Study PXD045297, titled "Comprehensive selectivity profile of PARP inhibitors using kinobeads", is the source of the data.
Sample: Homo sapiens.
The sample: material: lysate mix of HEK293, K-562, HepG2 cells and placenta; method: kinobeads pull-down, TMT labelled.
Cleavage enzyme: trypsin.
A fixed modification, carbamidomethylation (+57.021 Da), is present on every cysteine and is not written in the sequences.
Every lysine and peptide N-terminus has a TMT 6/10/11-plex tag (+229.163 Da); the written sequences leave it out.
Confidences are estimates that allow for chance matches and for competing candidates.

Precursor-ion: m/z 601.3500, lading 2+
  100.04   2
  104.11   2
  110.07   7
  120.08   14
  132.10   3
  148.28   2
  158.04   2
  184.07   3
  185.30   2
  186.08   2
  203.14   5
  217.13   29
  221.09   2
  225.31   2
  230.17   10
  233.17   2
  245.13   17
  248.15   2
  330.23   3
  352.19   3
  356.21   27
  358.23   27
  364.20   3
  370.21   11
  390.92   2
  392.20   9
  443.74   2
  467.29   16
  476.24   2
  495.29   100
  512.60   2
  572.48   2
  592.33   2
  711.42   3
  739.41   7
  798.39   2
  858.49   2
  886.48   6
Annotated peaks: {"110.07": "imm H", "120.08": "imm F", "132.10": "y1+", "203.14": "y2+", "217.13": "internal-PF-CO", "230.17": "whole tag", "245.13": "internal-PF", "330.23": "a1+", "358.23": "b1+", "370.21": "b4++", "392.20": "internal-PFF", "443.74": "b5++", "467.29": "a2+", "495.29": "b2+", "592.33": "b3+", "711.42": "a4+", "739.41": "b4+", "858.49": "a5+", "886.48": "b5+"}
Candidate peptides:
#1 QHPFFLAL | very strong
Formula: C57[13C]4H89N12[15N]O12
Calculated monoisotopic mass: 1200.6858 Da
Precursor mass error: -0.3 ppm
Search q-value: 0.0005
Protein match: Microtubule-associated serine/threonine-protein kinase 3 (MAST3, O60307)
Position in protein: 636-643
Termini: one end was not made by the enzyme
Residues the ladder does not order: none